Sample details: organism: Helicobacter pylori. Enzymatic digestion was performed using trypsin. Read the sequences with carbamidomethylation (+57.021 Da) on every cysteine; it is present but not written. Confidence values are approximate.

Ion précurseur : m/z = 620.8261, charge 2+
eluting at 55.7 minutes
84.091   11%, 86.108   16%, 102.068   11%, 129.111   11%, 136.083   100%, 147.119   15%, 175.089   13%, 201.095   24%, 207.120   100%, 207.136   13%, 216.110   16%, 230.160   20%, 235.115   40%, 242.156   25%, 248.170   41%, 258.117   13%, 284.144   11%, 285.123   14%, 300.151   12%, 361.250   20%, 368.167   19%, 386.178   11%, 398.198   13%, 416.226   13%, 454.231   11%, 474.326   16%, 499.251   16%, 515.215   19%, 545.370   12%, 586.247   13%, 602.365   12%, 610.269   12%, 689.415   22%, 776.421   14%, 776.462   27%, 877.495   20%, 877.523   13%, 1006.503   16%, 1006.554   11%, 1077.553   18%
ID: YAETSSGALLTK
Estimated probability: 0.99
Molecular formula: C54H89N13O20
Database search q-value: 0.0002
Organism: Helicobacter pylori
Measured neutral mass: 1239.638 Da
Ions assigned:
84.091   11% ?, 86.108   16% ?, 102.068   11% ?, 129.111   11% ?, 136.083   100% ?, 147.119   15% ?, 175.089   13% ?, 201.095   24% ?, 207.120   100% ?, 207.136   13% ?, 216.110   16% ?, 230.160   20% ?, 235.115   40% ?, 242.156   25% ?, 248.170   41% ?, 258.117   13% ?, 284.144   11% ?, 285.123   14% ?, 300.151   12% ?, 361.250   20% y3, 368.167   19% ?, 386.178   11% ?, 398.198   13% ?, 416.226   13% ?, 454.231   11% ?, 474.326   16% y4, 499.251   16% ?, 515.215   19% ?, 545.370   12% y5, 586.247   13% ?, 602.365   12% ?, 610.269   12% ?, 689.415   22% y7, 776.421   14% ?, 776.462   27% y8, 877.495   20% y9, 877.523   13% ?, 1006.503   16% ?, 1006.554   11% y10, 1077.553   18% ?